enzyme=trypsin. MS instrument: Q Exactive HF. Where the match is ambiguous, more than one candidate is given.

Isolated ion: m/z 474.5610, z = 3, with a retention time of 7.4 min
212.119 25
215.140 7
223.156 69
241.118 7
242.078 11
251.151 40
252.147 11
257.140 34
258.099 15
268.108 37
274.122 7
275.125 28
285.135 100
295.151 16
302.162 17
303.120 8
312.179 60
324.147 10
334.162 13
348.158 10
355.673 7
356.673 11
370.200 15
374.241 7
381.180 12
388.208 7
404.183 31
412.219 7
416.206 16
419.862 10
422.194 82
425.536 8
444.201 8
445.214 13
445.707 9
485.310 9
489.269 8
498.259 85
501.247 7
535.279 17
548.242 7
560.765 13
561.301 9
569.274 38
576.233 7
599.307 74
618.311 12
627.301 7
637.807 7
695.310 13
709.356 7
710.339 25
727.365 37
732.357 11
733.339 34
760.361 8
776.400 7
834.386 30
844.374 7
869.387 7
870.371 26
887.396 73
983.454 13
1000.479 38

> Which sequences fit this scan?
1. FHHIC(cam)QTWHR	very strong, 99%

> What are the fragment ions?
223.156: internal HI-CO, 241.118: y3-NH3^2+, 251.151: internal HI, 257.140: a2, 274.122: internal IC(cam), 275.125: internal HH, 285.135: b2, 295.151: y2-NH3, 312.179: y2, 324.147: internal WH, 348.158: b5^2+, 355.673: y5-NH3^2+, 388.208: internal HHI, 404.183: b3-H2O, 422.194: b3, 425.536: y9^3+, 444.201: y6^2+, 498.259: y3, 535.279: b4, 548.242: internal HHIC(cam), 560.765: y8-NH3^2+, 569.274: y8^2+, 599.307: y4, 637.807: y9^2+, 695.310: b5, 709.356: y5-H2O, 710.339: y5-NH3, 727.365: y5, 869.387: y6-H2O, 870.371: y6-NH3, 887.396: y6, 983.454: y7-NH3, 1000.479: y7